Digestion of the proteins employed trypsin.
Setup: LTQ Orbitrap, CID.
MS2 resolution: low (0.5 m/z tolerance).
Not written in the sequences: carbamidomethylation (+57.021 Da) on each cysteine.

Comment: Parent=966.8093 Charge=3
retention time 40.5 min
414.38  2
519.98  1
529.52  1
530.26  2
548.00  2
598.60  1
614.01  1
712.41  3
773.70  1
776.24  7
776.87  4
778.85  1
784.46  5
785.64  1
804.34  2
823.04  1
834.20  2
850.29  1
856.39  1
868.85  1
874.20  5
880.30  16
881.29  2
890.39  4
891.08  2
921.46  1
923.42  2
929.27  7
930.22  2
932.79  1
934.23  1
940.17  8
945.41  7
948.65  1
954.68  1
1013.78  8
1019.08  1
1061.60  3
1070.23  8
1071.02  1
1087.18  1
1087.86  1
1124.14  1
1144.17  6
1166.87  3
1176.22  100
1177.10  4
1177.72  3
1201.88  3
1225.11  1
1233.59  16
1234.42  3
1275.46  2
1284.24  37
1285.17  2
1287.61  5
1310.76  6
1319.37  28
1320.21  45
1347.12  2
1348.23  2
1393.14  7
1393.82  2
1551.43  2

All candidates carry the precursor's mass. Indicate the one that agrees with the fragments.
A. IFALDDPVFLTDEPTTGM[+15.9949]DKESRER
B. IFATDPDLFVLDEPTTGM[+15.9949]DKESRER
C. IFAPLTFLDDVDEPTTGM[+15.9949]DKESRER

Final answer: B, IFATDPDLFVLDEPTTGM[+15.9949]DKESRER.

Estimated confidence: 0.99
Peak assignments:
776.24	y13++
834.20	y14++
890.39	y15++
940.17	y16++
1013.78	y17++
1070.23	y18++
1176.22	y20++
784.46	y20+++
1233.59	y21++
1284.24	y22++
1319.37	y23++
880.30	y23+++
1393.14	y24++
929.27	y24+++
1310.76	y23-H2O++